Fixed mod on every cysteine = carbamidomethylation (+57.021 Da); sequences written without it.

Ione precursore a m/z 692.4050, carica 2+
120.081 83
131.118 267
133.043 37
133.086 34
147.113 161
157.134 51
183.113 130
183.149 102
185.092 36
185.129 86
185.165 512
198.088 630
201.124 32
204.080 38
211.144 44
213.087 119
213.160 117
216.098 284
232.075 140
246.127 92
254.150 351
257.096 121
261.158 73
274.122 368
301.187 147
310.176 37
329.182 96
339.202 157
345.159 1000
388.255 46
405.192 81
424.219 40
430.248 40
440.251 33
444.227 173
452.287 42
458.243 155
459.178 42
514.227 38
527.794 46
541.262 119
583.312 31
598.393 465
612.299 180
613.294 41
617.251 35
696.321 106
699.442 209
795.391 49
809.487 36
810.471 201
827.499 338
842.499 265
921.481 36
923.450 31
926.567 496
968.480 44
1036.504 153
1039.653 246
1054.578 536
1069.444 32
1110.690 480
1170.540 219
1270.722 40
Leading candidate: ICALVQTPLQIK
Conf.: very high
Other possibilities: none in contention
PTMs: only the fixed ones
Elemental formula: C62H110N16O17S
Monoisotopic mass: 1382.7956 Da
Precursor error: -0.1 ppm
Cleavages seen: 9 of 11
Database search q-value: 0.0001
Protein's organism: Synechocystis sp.
Measured neutral mass: 1382.795 Da
Ion assignments: 345.159 -> b3, 185.165 -> internal LV-CO, 926.567 -> y8, 1110.690 -> y10, 598.393 -> y5, 274.122 -> b2, 827.499 -> y7, 1039.653 -> y9, 699.442 -> y6, 810.471 -> y7-NH3, 444.227 -> internal CALV, 147.113 -> y1, 339.202 -> internal PLQ, 458.243 -> b4, 232.075 -> internal CA, 213.160 -> internal LV, 183.149 -> internal PL-CO, 246.127 -> a2, 185.129 -> internal AL, 157.134 -> internal AL-CO, 388.255 -> y3, 211.144 -> internal PL, 452.287 -> internal PLQI, 1270.722 -> y11, 430.248 -> a4, 204.080 -> internal CA-CO, 133.043 -> imm. C(cam), 809.487 -> y7-H2O, 440.251 -> internal QTPL
Further peaks fit a co-eluting peptide: GSALPDPDSALVLK [z=2] - 216.098 -> b3, 329.182 -> b4, 541.262 -> b6, 842.499 -> y8, 1054.578 -> y10

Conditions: Material from Synechocystis sp. PCC 6803 substr. GT-I was analysed. Sample details: strain: PCC 6803 substrain GT-I; material: cells; medium: BG-11; setting: turbidostat photobioreactor, artificial day-night light regime, 7% CO2. Protein digestion was performed with trypsin. The measurements used Q Exactive HF as the mass spectrometer and HCD for fragmentation.